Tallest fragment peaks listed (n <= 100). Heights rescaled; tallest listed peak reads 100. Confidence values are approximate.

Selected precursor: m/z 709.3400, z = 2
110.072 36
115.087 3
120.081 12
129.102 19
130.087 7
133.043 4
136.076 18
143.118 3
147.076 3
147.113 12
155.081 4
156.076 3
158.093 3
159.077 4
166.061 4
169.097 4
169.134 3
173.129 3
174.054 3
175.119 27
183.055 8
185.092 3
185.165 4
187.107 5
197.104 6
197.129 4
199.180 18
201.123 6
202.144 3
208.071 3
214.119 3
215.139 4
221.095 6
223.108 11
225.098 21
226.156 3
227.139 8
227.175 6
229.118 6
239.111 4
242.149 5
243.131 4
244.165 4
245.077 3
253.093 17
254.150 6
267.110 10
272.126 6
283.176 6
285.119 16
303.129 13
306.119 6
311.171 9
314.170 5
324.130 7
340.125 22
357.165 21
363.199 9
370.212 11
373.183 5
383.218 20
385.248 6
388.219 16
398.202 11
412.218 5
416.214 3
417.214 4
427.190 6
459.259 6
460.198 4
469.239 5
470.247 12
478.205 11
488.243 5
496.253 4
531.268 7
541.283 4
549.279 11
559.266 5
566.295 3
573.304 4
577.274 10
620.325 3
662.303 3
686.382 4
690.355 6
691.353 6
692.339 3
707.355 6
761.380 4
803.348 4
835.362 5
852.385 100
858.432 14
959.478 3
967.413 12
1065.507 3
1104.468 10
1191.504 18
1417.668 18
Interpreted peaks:
- Imm-H, 110.072
- Imm-F, 120.081
- Imm-C(cam), 133.043
- y1-NH3, 158.093
- y1, 175.119
- a2, 199.180
- b2, 227.175
- internal SHD, 340.125
- b5, 566.295
- y6-NH3, 835.362
- y6, 852.385
- y7, 967.413
- y8, 1104.468
- y9, 1191.504
- p, 1417.668
Candidates, best first:
1. LISHDPC(+57.02)LFC(+57.02)R (near certain)
PTMs: carbamidomethylation on C7 and carbamidomethylation on C10 | Calculated mass: 1416.6642 Da | Precursor mass error: +0.9 ppm | Explained intensity: 33% | Cleavages seen: 5 of 10 | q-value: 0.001 | Precursor neutral mass: 1416.665 Da | Order not shown by the fragments: P6-C10

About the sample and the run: Species listed for the study: Spodoptera frugiperda and Trichoplusia ni. The sample: strain: Sf21; material: cells; extract: tryptic peptides, high pH reversed-phase prefractionated; method: MaxQuant Andromeda peak list, HCD FTMS. Proteolysis: trypsin. The peak lists were processed by MaxQuant, which moves fragments of known charge to their 1+ m/z.